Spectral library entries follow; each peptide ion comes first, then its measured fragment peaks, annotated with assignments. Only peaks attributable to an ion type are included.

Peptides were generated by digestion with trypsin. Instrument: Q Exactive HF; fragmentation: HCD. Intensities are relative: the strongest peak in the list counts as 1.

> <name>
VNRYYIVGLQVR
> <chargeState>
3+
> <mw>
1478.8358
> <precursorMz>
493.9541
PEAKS
m/z 101.072, h 0.50, annotation imm(Q)
m/z 136.076, h 0.57, annotation imm(Y)
m/z 175.119, h 0.37, annotation y1+
m/z 186.124, h 0.18, annotation a2+
m/z 214.119, h 0.22, annotation b2+
m/z 370.221, h 0.08, annotation b3+
m/z 402.246, h 0.21, annotation y3+
m/z 515.330, h 0.09, annotation y4+
m/z 572.352, h 1.00, annotation y5+
m/z 668.355, h 0.09, annotation a5+
m/z 671.420, h 0.51, annotation y6+
m/z 696.348, h 0.54, annotation b5+
m/z 781.435, h 0.11, annotation a6+
m/z 809.429, h 0.33, annotation b6+
Conf.: high, 99%